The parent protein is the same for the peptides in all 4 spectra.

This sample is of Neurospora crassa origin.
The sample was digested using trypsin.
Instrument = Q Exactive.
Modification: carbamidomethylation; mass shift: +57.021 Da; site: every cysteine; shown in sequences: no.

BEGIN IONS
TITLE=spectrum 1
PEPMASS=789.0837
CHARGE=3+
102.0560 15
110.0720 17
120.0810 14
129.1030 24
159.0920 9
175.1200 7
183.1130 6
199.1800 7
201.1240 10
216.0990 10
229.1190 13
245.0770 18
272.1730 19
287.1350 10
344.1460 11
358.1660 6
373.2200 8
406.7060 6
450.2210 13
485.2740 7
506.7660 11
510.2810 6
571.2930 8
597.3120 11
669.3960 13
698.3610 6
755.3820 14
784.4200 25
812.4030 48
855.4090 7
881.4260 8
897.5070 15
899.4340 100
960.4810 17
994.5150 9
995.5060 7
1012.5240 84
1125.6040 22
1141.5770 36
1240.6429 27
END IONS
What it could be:
* KAGLDALDIDEVILSGGTSHTPR | high
Peak identities: 175.1200 = y1+ | 272.1730 = y2+ | 373.2200 = y3+ | 510.2810 = y4+ | 597.3120 = y5+ | 698.3610 = y6+ | 755.3820 = y7+ | 812.4030 = y8+ | 406.7060 = y8++ | 899.4340 = y9+ | 450.2210 = y9++ | 1125.6040 = y11+ | 485.2740 = b5+ | 669.3960 = b7+ | 784.4200 = b8+ | 897.5070 = b9+ | 1012.5240 = b10+ | 506.7660 = b10++ | 1141.5770 = b11+ | 571.2930 = b11++ | 1240.6429 = b12+ | 881.4260 = y9-H2O+ | 183.1130 = b2-NH3+ | 120.0810 = b3-H2O++ | 994.5150 = b10-H2O+ | 995.5060 = b10-NH3+ | 201.1240 = int. LS | 216.0990 = int. GGT | 229.1190 = int. LD | 245.0770 = int. DE | 344.1460 = int. DID | 102.0560 = imm E | 110.0720 = imm H

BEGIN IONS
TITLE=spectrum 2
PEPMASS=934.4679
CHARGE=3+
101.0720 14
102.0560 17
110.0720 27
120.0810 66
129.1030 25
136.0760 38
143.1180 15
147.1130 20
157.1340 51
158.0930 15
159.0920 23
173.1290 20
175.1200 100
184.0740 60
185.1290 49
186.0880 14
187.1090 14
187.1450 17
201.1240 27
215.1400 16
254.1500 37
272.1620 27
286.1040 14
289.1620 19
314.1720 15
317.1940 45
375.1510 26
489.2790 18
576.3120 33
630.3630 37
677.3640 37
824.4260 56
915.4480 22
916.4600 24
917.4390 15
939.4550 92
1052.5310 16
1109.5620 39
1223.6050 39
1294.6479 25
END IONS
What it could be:
* ALSLSTNASFSVESLANGIDFTSSINR | high
Peak identities: 175.1200 = y1+ | 289.1620 = y2+ | 489.2790 = y4+ | 576.3120 = y5+ | 677.3640 = y6+ | 824.4260 = y7+ | 939.4550 = y8+ | 1052.5310 = y9+ | 1109.5620 = y10+ | 1223.6050 = y11+ | 1294.6479 = y12+ | 185.1290 = b2+ | 272.1620 = b3+ | 158.0930 = y1-NH3+ | 254.1500 = b3-H2O+ | 157.1340 = a2+ | 173.1290 = int. LS-CO | 186.0880 = int. NA | 187.1090 = int. SV | 201.1240 = int. LS | 102.0560 = imm E | 120.0810 = imm F

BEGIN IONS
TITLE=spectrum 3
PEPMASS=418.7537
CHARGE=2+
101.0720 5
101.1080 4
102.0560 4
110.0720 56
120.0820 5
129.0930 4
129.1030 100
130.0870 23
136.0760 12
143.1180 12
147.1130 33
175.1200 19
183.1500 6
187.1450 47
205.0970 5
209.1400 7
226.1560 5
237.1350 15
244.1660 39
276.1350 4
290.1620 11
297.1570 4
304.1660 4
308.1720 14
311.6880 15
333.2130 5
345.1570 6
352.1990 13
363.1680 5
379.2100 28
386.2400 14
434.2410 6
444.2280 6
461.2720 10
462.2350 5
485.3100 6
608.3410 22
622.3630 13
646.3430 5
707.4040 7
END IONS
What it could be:
* TIHVAAPK | high
Peak identities: 147.1130 = y1+ | 244.1660 = y2+ | 386.2400 = y4+ | 485.3100 = y5+ | 622.3630 = y6+ | 311.6880 = y6++ | 352.1990 = b3+ | 129.1030 = y1-H2O+ | 130.0870 = y1-NH3+ | 226.1560 = y2-H2O+ | 187.1450 = a2+ | 209.1400 = int. HV-CO | 237.1350 = int. HV | 308.1720 = int. HVA | 379.2100 = int. HVAA | 101.1080 = imm K | 110.0720 = imm H

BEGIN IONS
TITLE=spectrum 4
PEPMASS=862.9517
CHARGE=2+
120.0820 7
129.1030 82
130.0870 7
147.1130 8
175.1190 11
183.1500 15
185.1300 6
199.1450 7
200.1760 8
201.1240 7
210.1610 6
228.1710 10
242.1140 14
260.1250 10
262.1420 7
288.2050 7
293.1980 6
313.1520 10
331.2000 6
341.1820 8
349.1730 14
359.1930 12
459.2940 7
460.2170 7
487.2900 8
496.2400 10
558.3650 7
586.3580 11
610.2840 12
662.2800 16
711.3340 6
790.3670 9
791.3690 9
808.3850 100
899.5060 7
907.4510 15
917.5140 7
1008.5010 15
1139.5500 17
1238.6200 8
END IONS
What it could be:
* KVTSAVMTVPTNFSDK | high
Peak identities: 147.1130 = y1+ | 262.1420 = y2+ | 349.1730 = y3+ | 496.2400 = y4+ | 610.2840 = y5+ | 711.3340 = y6+ | 808.3850 = y7+ | 907.4510 = y8+ | 1008.5010 = y9+ | 1139.5500 = y10+ | 1238.6200 = y11+ | 228.1710 = b2+ | 487.2900 = b5+ | 586.3580 = b6+ | 917.5140 = b9+ | 129.1030 = y1-H2O+ | 130.0870 = y1-NH3+ | 790.3670 = y7-H2O+ | 210.1610 = b2-H2O+ | 899.5060 = b9-H2O+ | 200.1760 = a2+ | 459.2940 = a5+ | 558.3650 = a6+ | 201.1240 = int. VT | 242.1140 = int. TSA-H2O | 260.1250 = int. TSA | 313.1520 = int. PTN | 359.1930 = int. VTSA | 460.2170 = int. PTNF | 662.2800 = int. PTNFSD | 120.0820 = imm F | 791.3690 = y7-H2O+ 13C

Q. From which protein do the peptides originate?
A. Chaperone dnaK (NCU00692, Q7SHW2).

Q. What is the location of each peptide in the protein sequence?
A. KVTSAVMTVPTNFSDK (147-162), ALSLSTNASFSVESLANGIDFTSSINR (283-309), KAGLDALDIDEVILSGGTSHTPR (333-355), TIHVAAPK (451-458).

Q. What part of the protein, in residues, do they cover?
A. 13%, that is 74 of 571 residues.